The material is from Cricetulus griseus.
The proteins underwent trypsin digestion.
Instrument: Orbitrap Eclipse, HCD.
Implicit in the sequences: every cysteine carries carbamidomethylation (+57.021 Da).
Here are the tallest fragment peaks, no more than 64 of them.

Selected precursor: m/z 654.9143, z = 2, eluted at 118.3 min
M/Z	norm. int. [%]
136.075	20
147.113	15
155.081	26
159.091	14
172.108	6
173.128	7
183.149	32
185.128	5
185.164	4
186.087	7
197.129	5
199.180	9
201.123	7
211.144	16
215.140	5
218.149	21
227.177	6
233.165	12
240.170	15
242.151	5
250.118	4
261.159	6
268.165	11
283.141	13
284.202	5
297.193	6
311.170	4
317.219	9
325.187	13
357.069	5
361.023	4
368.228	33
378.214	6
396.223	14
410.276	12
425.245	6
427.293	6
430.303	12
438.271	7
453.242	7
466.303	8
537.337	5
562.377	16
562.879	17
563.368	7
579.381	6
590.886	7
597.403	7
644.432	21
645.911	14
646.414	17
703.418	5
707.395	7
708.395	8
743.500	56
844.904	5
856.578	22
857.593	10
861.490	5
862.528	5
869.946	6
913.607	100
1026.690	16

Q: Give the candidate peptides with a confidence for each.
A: GAGPIGIVTLLVAK
Posterior probability: 99%

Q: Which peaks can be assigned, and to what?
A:
- 147.113: y1
- 218.149: y2
- 317.219: y3
- 430.303: y4
- 644.432: y6
- 743.500: y7
- 856.578: y8
- 913.607: y9
- 1026.690: y10
- 562.377: y11^2
- 590.886: y12^2
- 186.087: b3
- 283.141: b4
- 396.223: b5
- 453.242: b6
- 201.123: y2-NH3
- 378.214: b5-H2O
- 368.228: a5
- 645.911: parent-H2O^2
- 155.081: int(GP)
- 183.149: int(PI-CO)
- 197.129: int(TL-H2O)
- 199.180: int(LL-CO)
- 211.144: int(PI)
- 215.140: int(TL)
- 227.177: int(LL)
- 268.165: int(GPI)
- 325.187: int(GPIG)
- 427.293: int(IVTL)
- 562.879: y11^2+i
- 646.414: parent-H2O^2+i

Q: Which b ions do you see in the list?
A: b3, b4, b5 and b6.

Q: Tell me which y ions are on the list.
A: y1, y2, y3, y4, y6, y7, y8, y9, y10, y11 and y12.

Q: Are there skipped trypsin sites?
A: None.